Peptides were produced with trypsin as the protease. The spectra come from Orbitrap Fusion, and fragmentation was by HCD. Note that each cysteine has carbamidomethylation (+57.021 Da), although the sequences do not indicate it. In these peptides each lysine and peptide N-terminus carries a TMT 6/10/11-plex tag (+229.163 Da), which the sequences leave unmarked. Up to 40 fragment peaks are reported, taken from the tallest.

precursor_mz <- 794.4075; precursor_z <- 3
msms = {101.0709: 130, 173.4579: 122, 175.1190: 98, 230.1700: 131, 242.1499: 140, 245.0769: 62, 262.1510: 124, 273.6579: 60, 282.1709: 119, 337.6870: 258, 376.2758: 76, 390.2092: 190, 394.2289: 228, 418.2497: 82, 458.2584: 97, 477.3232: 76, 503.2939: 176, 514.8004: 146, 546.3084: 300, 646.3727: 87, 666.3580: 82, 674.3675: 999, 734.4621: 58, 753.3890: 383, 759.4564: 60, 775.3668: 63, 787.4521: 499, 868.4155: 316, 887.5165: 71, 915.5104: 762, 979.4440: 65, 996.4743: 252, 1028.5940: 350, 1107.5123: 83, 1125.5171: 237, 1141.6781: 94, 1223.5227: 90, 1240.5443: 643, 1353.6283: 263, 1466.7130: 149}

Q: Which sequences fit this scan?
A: TSQQLQLIDEQDSYIQSR, 0.99

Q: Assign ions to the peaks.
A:
674.3675	b4
915.5104	b6
1240.5443	y10
787.4521	b5
753.3890	y6
1028.5940	b7
868.4155	y7
546.3084	b3
1353.6283	y11
996.4743	y8
1125.5171	y9
390.2092	y3
503.2939	y4
1466.7130	y12
242.1499	int(QL)
230.1700	cleaved tag
101.0709	imm(Q)
262.1510	y2
175.1190	y1
1141.6781	b8
1223.5227	y10-NH3
646.3727	a4
1107.5123	y9-H2O
666.3580	y5
418.2497	b2
887.5165	a6
979.4440	y8-NH3
245.0769	int(DE)
759.4564	a5

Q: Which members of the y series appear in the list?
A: y1, y2, y3, y4, y5, y6, y7, y8, y9, y10, y11 and y12.